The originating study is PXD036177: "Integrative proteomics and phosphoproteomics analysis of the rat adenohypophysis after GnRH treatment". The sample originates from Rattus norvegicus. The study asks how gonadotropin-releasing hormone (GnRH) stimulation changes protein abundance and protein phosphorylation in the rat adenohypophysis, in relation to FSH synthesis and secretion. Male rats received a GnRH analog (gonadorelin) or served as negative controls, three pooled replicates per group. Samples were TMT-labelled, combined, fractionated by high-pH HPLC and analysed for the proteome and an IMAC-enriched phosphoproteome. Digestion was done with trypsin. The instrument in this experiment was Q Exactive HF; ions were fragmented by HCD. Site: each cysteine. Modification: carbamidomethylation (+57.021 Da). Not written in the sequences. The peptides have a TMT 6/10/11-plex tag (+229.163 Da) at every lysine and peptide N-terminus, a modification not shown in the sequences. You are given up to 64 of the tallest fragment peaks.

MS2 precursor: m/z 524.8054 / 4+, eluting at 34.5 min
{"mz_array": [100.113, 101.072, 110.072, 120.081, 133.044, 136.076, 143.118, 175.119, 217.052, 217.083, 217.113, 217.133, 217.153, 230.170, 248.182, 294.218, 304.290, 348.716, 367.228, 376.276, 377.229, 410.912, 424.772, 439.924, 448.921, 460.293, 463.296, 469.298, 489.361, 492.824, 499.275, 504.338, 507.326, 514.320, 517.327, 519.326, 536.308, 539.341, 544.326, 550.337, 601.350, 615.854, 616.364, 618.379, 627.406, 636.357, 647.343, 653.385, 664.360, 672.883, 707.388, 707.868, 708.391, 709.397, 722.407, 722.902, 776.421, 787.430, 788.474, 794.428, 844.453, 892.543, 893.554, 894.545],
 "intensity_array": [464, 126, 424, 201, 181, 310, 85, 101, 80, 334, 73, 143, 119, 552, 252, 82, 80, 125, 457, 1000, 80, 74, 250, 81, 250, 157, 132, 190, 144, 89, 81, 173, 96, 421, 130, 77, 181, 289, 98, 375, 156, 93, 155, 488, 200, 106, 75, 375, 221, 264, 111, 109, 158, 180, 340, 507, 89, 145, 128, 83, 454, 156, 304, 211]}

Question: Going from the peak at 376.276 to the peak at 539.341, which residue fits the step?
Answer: The spacing comes out at 163.065. That corresponds to tyrosine (Y), residue mass 163.063.

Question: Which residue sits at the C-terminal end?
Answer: Residue: lysine (K).

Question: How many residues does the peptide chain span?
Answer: Residues: 11.

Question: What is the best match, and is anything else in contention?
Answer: {"KIFHDMNVNYK": 0.99}

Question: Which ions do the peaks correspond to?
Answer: 110.072 immonium H, 120.081 immonium F, 136.076 immonium Y, 230.170 cleaved tag, 294.218 b1^2, 367.228 b5^3, 376.276 y1, 410.912 b6^3, 448.921 b7^3, 492.824 b4^2, 499.275 y6^2, 539.341 y2, 550.337 b5^2, 615.854 b6^2, 636.357 y3-NH3, 653.385 y3, 664.360 b7-NH3^2, 672.883 b7^2, 722.407 b8^2